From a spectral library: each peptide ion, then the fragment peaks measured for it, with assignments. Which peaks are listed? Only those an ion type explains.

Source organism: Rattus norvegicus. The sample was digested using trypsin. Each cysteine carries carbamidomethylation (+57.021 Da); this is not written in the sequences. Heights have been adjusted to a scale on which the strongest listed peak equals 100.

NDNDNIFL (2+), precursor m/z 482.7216
{120.081, 100} [immonium F] {132.102, 9} [y1] {228.133, 2} [int. NI] {230.076, 11} [b2] {279.170, 6} [y2]
{327.093, 3} [b3-NH3] {344.119, 3} [b3] {442.120, 2} [b4-NH3] {459.146, 4} [b4] {556.162, 3} [b5-NH3]
{573.188, 4} [b5]
Estimated probability: 0.99

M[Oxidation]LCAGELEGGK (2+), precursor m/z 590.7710
{102.055, 16} [immonium E] {129.102, 36} [y1-H2O] {130.087, 15} [y1-NH3] {133.043, 29} [immonium C(cam)] {147.113, 20} [y1]
{187.071, 13} [int. GE] {197.129, 15} [b2-CH4SO] {233.132, 100} [a2] {261.126, 12} [b2] {261.156, 47} [y3]
{372.188, 14} [y4-H2O] {390.199, 16} [y4] {689.345, 18} [y7] {760.384, 26} [y8] {920.416, 31} [y9]
Estimated probability: 0.99